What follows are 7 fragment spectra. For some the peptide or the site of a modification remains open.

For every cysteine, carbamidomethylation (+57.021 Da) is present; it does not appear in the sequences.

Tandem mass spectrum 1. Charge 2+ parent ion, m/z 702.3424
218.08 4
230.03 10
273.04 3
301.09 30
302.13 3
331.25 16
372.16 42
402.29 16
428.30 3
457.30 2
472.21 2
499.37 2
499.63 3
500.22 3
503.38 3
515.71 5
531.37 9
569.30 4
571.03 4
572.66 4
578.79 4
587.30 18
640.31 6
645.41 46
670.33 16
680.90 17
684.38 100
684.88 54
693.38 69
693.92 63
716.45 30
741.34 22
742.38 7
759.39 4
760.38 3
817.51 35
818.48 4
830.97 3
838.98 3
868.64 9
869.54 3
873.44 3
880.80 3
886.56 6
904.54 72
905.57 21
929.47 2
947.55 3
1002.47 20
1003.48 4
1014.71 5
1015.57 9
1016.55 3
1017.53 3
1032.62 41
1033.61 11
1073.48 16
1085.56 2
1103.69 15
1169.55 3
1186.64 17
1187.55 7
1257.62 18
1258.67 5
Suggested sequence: (carb)-ADAAQSTANEALAK, 90%
Theoretical neutral mass: 1402.6688 Da
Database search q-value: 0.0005
Neutral mass: 1402.670 Da
Stretches of unproven order: A1-D2
Peak labels: {"y2": 218.08, "y3": 331.25, "y4": 402.29, "y5": 531.37, "y6": 645.41, "y7": 716.45, "y8": 817.51, "y9": 904.54, "y10": 1032.62, "y11": 1103.69, "b2": 230.03, "b3": 301.09, "b4": 372.16, "b5": 500.22, "b6": 587.30, "b8": 759.39, "b9": 873.44, "b10": 1002.47, "b11": 1073.48, "b12": 1186.64, "b13": 1257.62, "y9-H2O": 886.56, "y10-H2O": 1014.71, "y10-NH3": 1015.57, "y11-H2O": 1085.56, "b6-H2O": 569.30, "b7-H2O": 670.33, "b8-H2O": 741.34, "b12-NH3": 1169.55, "a5": 472.21, "parent-H2O^2+": 693.38, "b8 iso1": 760.38, "y8 iso1": 818.48, "y9 iso1": 905.57, "b10 iso1": 1003.48, "y10-NH3 iso1": 1016.55, "y10 iso1": 1033.61, "b12 iso1": 1187.55, "b13 iso1": 1258.67}

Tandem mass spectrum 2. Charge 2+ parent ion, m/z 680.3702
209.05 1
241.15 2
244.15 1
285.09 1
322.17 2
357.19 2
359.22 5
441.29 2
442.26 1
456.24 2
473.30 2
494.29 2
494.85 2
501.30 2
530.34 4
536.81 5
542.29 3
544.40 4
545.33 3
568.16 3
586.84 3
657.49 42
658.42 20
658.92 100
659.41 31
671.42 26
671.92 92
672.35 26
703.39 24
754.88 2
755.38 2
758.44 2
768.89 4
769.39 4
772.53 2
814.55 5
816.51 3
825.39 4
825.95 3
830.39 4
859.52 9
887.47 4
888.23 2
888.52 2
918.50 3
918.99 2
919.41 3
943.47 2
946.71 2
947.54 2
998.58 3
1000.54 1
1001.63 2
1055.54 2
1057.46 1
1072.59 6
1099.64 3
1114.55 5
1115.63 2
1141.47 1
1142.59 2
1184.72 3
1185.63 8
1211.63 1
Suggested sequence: (carb)-TVTRSDLANAIR, 80%
Neutral mass: 1358.726 Da
Peak labels: {"y3": 359.22, "y5": 544.40, "y6": 657.49, "y8": 859.52, "b4": 501.30, "b6": 703.39, "b7": 816.51, "b8": 887.47, "b10": 1072.59, "b11": 1185.63, "y4-NH3": 456.24, "y9-NH3": 998.58, "y10-NH3": 1099.64, "b10-NH3": 1055.54, "parent-H2O^2+": 671.42, "parent-NH3^2+": 672.35, "y6 iso1": 658.42}

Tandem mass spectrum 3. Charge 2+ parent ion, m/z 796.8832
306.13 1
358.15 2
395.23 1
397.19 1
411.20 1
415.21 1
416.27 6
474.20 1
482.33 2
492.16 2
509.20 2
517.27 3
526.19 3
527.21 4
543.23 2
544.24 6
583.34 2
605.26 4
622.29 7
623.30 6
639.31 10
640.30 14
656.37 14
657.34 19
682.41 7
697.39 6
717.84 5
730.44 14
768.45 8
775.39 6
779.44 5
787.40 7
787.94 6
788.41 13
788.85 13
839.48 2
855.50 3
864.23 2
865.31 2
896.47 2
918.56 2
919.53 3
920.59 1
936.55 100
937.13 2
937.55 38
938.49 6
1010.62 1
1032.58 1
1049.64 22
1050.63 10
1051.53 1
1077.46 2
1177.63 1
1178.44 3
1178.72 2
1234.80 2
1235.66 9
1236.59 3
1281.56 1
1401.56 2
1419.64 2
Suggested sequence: NDQGQ(deam)LPAANTSFTK, 95%
Theoretical neutral mass: 1591.7478 Da
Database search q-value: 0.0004
Neutral mass: 1591.752 Da
Stretches of unproven order: N1-D2, P7-A8, S12-K15
Peak labels: {"y4": 482.33, "y5": 583.34, "y6": 697.39, "y7": 768.45, "y9": 936.55, "y10": 1049.64, "y11": 1178.72, "y12": 1235.66, "y13^2+": 682.41, "b3": 358.15, "b4": 415.21, "b5": 544.24, "b6": 657.34, "b9": 896.47, "y9-H2O": 918.56, "y9-NH3": 919.53, "b4-H2O": 397.19, "b5-H2O": 526.19, "b5-NH3": 527.21, "b6-H2O": 639.31, "b6-NH3": 640.30, "parent-H2O^2+": 787.94, "parent-NH3^2+": 788.85, "y9-NH3 iso1": 920.59, "y10 iso1": 1050.63, "y12 iso1": 1236.59}

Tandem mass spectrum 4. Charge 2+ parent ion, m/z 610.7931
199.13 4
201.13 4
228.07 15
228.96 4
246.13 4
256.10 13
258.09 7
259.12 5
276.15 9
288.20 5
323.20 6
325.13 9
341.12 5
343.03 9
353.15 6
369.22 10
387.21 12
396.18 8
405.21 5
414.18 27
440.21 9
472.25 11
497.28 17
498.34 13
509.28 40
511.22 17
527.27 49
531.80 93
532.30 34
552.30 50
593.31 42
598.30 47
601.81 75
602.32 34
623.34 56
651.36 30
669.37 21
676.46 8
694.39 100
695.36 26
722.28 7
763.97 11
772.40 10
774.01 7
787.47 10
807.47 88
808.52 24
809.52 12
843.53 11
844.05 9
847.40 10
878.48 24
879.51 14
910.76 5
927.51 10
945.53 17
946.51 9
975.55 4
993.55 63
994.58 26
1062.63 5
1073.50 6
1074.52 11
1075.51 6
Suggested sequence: TGS(-h2o)DALAAFEEK, 55%; else TGSD(-h2o)ALAAFEEK, 30%
Neutral mass: 1219.572 Da
Peak labels (best match): {"y2": 276.15, "y3": 405.21, "y4": 552.30, "y5": 623.34, "y6": 694.39, "y7": 807.47, "y8": 878.48, "y9": 993.55, "y9^2+": 497.28, "y10": 1062.63, "y10^2+": 531.80, "b3": 228.07, "b4": 343.03, "b5": 414.18, "b6": 527.27, "b7": 598.30, "b8": 669.37, "b10": 945.53, "b11": 1074.52, "y2-H2O": 258.09, "y3-H2O": 387.21, "y6-H2O": 676.46, "y9-H2O": 975.55, "b4-H2O": 325.13, "b5-H2O": 396.18, "b6-H2O": 509.28, "b8-H2O": 651.36, "b10-H2O": 927.51, "parent-H2O^2+": 601.81, "y6 iso1": 695.36, "y7 iso1": 808.52, "y8 iso1": 879.51, "b10 iso1": 946.51, "y9 iso1": 994.58, "b11 iso1": 1075.51}

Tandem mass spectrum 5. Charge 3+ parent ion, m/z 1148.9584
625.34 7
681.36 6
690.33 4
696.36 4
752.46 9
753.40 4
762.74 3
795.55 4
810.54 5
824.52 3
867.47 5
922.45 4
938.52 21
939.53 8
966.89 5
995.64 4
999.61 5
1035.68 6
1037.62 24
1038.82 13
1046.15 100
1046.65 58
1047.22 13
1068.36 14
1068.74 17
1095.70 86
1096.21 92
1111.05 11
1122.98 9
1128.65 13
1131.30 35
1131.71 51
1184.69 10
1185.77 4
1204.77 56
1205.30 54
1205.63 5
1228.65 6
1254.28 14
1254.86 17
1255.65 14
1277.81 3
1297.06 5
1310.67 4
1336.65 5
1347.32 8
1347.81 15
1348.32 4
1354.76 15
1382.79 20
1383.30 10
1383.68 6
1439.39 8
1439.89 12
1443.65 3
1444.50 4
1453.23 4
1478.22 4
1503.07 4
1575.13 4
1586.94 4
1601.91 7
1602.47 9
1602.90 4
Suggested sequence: (carb)-AQPVELADAVFAVPYNEALLHQVVVAQLAGLR, 40%
Neutral mass: 3443.853 Da
Peak labels: {"y19^2+": 1046.15, "y20^2+": 1095.70, "y21^2+": 1131.30, "y22^2+": 1204.77, "y23^2+": 1254.28, "y25^2+": 1347.32, "y26^2+": 1382.79, "y27^2+": 1439.39, "y30^2+": 1601.91, "y30^3+": 1068.36, "y31^3+": 1111.05, "b6": 681.36, "b7": 752.46, "b8": 867.47, "b9": 938.52, "b10": 1037.62, "b11": 1184.69, "b13": 1354.76, "y8-NH3": 810.54, "b13-H2O": 1336.65, "b7 iso1": 753.40, "b9 iso1": 939.53, "b10 iso1": 1038.82, "b11 iso1": 1185.77}

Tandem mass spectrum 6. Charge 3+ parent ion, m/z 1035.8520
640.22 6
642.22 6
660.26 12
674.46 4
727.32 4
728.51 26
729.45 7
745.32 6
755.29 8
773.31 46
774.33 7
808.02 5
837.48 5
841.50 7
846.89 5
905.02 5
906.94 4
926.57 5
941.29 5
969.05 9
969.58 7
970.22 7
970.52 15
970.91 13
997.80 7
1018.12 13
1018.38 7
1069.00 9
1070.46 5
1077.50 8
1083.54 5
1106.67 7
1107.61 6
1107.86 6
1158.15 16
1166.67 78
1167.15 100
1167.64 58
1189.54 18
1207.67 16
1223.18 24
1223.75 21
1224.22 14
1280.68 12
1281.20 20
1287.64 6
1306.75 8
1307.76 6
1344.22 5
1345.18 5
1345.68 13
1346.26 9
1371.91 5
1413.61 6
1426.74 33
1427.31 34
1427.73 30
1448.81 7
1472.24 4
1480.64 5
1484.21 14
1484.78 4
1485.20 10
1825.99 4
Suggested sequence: HDYEDLPAEVGADLMAAVTHQLPVLSGQK with an M+1 precursor, 99%
Theoretical neutral mass: 3103.5284 Da
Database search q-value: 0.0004
Neutral mass: 3104.534 Da (M+1 peak)
Stretches of unproven order: P7-A8, V10-D13, L14-M15, P23-K29
Peak labels: {"y7": 728.51, "y8": 841.50, "y9": 969.58, "y10": 1106.67, "y11": 1207.67, "y12": 1306.75, "y14": 1448.81, "y16^2+": 846.89, "y20^2+": 1018.12, "y23^2+": 1166.67, "y24^2+": 1223.18, "y25^2+": 1280.68, "y26^2+": 1345.68, "y27^2+": 1426.74, "y28^2+": 1484.21, "b5": 660.26, "b6": 773.31, "b8": 941.29, "b9": 1070.46, "b5-H2O": 642.22, "b6-H2O": 755.29, "a6": 745.32, "b22^2+ or y11-H2O": 1189.54, "y7 iso1": 729.45, "b6 iso1": 774.33, "y10 iso1": 1107.61, "y12 iso1": 1307.76}

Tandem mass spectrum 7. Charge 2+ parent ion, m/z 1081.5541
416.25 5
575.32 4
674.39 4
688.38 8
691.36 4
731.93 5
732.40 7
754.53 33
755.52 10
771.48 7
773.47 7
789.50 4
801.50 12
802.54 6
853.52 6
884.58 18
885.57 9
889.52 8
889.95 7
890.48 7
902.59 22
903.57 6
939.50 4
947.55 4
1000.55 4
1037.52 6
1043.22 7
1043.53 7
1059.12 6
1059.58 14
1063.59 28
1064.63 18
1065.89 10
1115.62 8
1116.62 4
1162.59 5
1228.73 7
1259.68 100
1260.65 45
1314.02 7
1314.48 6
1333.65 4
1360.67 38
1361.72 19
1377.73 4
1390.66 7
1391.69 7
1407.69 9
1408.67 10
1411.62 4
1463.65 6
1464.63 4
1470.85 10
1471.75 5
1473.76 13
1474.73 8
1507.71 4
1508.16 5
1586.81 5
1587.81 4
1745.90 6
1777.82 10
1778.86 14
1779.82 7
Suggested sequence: AFGADILLTPATQGMEGAIER with an M+1 precursor, 90%
Theoretical neutral mass: 2160.0885 Da
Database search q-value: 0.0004
Neutral mass: 2161.094 Da (M+1 peak)
Stretches of unproven order: A1-I6, A11-M15, E16-R21
Peak labels: {"y6": 674.39, "y11": 1162.59, "y12": 1259.68, "y13": 1360.67, "y14": 1473.76, "y15": 1586.81, "b6": 575.32, "b7": 688.38, "b8": 801.50, "b9": 902.59, "b9-H2O": 884.58, "b15-NH3": 1470.85, "a8": 773.47, "b8 iso1": 802.54, "b9-H2O iso1": 885.57, "b9 iso1": 903.57, "y12 iso1": 1260.65, "y13 iso1": 1361.72, "b15-NH3 iso1": 1471.75, "y14 iso1": 1474.73, "y15 iso1": 1587.81}

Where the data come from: Organism of origin: Acidithiobacillus caldus. Digested with trypsin. The instrument in this experiment was LTQ Orbitrap Elite. The fragment scans are low resolution (about ±0.5 m/z).